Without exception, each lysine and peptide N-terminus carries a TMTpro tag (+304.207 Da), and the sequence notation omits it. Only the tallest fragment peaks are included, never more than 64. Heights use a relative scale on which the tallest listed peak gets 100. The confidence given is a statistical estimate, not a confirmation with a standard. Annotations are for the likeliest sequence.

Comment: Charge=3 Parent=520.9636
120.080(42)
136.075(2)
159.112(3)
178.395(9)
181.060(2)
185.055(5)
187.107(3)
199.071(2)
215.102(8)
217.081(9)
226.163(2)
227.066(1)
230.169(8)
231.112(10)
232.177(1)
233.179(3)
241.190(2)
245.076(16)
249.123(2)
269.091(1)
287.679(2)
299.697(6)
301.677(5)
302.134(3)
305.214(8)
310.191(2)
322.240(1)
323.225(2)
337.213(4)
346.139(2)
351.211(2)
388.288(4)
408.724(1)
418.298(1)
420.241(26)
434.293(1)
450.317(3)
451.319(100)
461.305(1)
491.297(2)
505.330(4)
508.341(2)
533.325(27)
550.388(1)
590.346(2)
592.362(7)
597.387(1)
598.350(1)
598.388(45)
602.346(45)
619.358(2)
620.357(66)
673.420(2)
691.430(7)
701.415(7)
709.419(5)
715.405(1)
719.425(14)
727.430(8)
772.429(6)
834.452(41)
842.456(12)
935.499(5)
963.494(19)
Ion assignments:
  120.080 imm F
  159.112 internal SV-CO
  187.107 internal SV
  215.102 internal VD
  217.081 internal DE-CO
  226.163 y1++
  227.066 internal DE-H2O
  245.076 internal DE
  299.697 y2++
  302.134 internal SVD
  305.214 intact tag
  420.241 b1
  434.293 y1-NH3
  451.319 y1
  505.330 a2
  533.325 b2
  592.362 a3
  598.388 y2
  602.346 b3-H2O
  620.357 b3
  691.430 a4
  701.415 b4-H2O
  709.419 y3-H2O
  719.425 b4
  727.430 y3
  834.452 b5
  842.456 y4
  935.499 a6
  963.494 b6
Candidates:
1. DLSVDEFK (firm, 99%)
Mods: only the fixed ones | Calculated monoisotopic mass: 1559.8692 Da | Explained intensity: 85% | Bond coverage: 7 of 7 | Protein match: APC/C-CDH1 modulator 1 (ACM1, Q08981) | Residues: 124-131

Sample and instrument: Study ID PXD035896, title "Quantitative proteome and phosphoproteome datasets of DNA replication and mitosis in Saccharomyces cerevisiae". Sample origin: Saccharomyces cerevisiae. Recorded for this sample: strain: W303; material: cells; genotype: wild type; medium: YEPD (yeast extract, peptone, glucose); method: TMT isobaric labelling. The digestion used trypsin. Fragmentation method: HCD.